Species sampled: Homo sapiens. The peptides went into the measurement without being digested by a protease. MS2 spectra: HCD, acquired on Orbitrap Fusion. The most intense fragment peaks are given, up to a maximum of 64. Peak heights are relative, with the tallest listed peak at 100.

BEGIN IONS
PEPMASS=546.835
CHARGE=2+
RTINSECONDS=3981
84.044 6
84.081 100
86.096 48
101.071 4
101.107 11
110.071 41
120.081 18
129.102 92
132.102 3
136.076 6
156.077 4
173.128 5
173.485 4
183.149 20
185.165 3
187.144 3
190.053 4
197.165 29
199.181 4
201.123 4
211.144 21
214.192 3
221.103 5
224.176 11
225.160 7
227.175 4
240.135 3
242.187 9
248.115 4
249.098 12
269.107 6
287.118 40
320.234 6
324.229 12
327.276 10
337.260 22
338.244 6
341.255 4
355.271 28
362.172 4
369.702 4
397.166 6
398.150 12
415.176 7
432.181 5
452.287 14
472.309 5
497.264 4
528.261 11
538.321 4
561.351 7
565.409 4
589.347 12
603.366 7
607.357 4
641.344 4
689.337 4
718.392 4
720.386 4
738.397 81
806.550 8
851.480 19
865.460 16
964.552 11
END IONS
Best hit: KLIPILQHM
Chance of being right: 99%
Alternative assignments: none close
Theoretical neutral mass: 1091.6525 Da | Matched intensity: 68% | Backbone bonds with an ion: 7 of 8 | Source protein: Integrator complex subunit 7 (INTS7, Q9NVH2) | Location: 196-204 | Order not fixed by the main ion series: K1-L2
Explained peaks:
84.081: K-NH3 immonium
738.397: y6
86.096: L/I immonium
110.071: H immonium
287.118: y2
355.271: b3
337.260: b3-H2O
211.144: internal-IP
183.149: internal-IP-CO
851.480: y7
452.287: internal-PILQ
398.150: y3-NH3
324.229: internal-LIP
589.347: internal-PILQH
528.261: y4
101.107: a1
224.176: b2-H2O
327.276: a3
242.187: b2
806.550: b7
415.176: y3
225.160: b2-NH3
269.107: y2-H2O
397.166: y3-H2O
338.244: b3-NH3
84.044: Q-NH3 immonium
472.309: b8²⁺
199.181: internal-LI-CO
369.702: y6²⁺
538.321: precursor-NH3²⁺
227.175: internal-LI
641.344: y5
565.409: b5
101.071: Q immonium
214.192: a2